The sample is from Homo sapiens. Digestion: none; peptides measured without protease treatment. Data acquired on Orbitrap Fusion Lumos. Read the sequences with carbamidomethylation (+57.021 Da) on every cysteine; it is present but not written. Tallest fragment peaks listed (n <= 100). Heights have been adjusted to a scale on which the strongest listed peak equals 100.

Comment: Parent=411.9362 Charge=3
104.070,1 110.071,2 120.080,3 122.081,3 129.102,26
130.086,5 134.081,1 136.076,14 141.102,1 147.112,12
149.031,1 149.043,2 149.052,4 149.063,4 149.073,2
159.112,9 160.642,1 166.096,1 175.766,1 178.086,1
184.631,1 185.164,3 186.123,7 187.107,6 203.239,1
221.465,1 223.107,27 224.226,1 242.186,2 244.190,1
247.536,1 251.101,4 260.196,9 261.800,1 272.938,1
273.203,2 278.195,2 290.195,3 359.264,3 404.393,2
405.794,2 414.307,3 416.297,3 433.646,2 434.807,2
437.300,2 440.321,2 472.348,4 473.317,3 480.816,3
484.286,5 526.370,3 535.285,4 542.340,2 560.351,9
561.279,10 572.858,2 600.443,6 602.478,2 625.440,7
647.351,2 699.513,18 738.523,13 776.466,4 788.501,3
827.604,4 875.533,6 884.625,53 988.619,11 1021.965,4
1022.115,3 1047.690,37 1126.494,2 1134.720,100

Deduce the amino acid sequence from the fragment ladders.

The precursor at m/z 411.9362, charge 3+, has a neutral mass of 1232.787 Da.

y fragments, read from the C-terminus, starting with one water and one proton (19.018):
y1 147.112: +128.094 = K
y2 260.196: +113.084 = L/I
y3 359.264: +99.068 = V
y4 472.348: +113.084 = L/I
y5 600.443: +128.095 = K
y6 699.513: +99.070 = V
y7 827.604: +128.091 = K
y8 884.625: +57.021 = G
y9 1047.690: +163.065 = Y
y10 1134.720: +87.030 = S
Spacing between the final y ion and MH+: 99.07 = V

The b series goes from the N-terminus, and its starting value is a proton (1.007):
b2 187.107: +186.100 = perhaps S + V (order unknown)
b 535.285: +348.178 = a gap that this step does not resolve
b 875.533: +340.248 = a gap that this step does not resolve
Step from the final b ion to the whole peptide (MH+ - H2O): 340.25 = a gap that this step does not resolve

So the match is VSYGKVKLVLK, and its mass works out to 1232.786 Da. The ladders do not distinguish L from I.

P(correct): 99%
Marked peaks: 147.112 is y1; 260.196 is y2; 359.264 is y3; 472.348 is y4; 600.443 is y5; 699.513 is y6; 827.604 is y7; 414.307 is y7(2+); 884.625 is y8; 1047.690 is y9; 1134.720 is y10; 187.107 is b2; 535.285 is b5; 875.533 is b8; 129.102 is y1-18; 130.086 is y1-17; 242.186 is y2-18; 405.794 is y7-17(2+); 159.112 is a2; 186.123 is GK internal; 223.107 is SY-28 internal; 251.101 is SY internal; 440.321 is VKLV internal; 136.076 is immonium Y